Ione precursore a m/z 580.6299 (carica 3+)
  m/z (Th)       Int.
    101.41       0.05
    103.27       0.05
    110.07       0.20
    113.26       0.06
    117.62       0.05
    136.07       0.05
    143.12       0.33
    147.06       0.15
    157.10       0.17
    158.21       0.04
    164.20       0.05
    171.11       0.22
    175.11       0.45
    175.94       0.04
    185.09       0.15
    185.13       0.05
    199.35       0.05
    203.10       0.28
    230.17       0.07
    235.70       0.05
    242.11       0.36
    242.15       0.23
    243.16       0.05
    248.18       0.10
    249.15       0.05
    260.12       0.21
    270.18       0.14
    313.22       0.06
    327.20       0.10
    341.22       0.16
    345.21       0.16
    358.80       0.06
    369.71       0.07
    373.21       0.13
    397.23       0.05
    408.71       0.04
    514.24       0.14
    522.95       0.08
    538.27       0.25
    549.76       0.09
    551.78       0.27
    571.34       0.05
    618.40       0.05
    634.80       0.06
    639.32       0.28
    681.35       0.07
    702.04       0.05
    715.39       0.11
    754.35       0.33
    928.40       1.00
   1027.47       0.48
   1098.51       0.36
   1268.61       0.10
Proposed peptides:
* TTGLVGLAVC[+71.0371]DTPHER, 99%
Calculated monoisotopic mass: 1738.8672 Da
Mass error: +0.4 ppm
Matched intensity: 78%
Protein: NADH dehydrogenase [ubiquinone] 1 alpha subcomplex subunit 5 (Ndufa5, Q9CPP6)
Location: 8-23
Stretches of unproven order: G6-L7, P13-R16
Identified fragments: 110.07 H immonium; 143.12 GL-28 internal; 157.10 VG internal; 171.11 GL internal; 175.11 a2; 185.09 b2-18; 185.13 LA internal; 203.10 b2; 242.11 b3-18; 242.15 GLA internal; 260.12 b3; 270.18 GLV internal; 327.20 GLVG internal; 341.22 VGLA internal; 345.21 a4; 373.21 b4; 514.24 y8(2+); 538.27 y4; 549.76 y9(2+); 634.80 y11(2+); 639.32 y5; 754.35 y6; 928.40 y7; 1027.47 y8; 1098.51 y9; 1268.61 y11

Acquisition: The sample was obtained from Mus musculus. The study asks how loss of fatty acid 2-hydroxylase (FA2H), the cause of spastic paraplegia 35, changes the protein make-up of central nervous system myelin. Brain myelin from wild-type and FA2H knockout mice aged 6, 13 and 17 months was compared by TMT-labelled quantitative proteomics. The sample: material: brain myelin; mixed conditions: wild type and FA2H knockout at 6, 13 and 17 months. The digestion used trypsin. Acquired on LTQ Orbitrap Velos. Note that fragments of known charge are reported as if singly charged.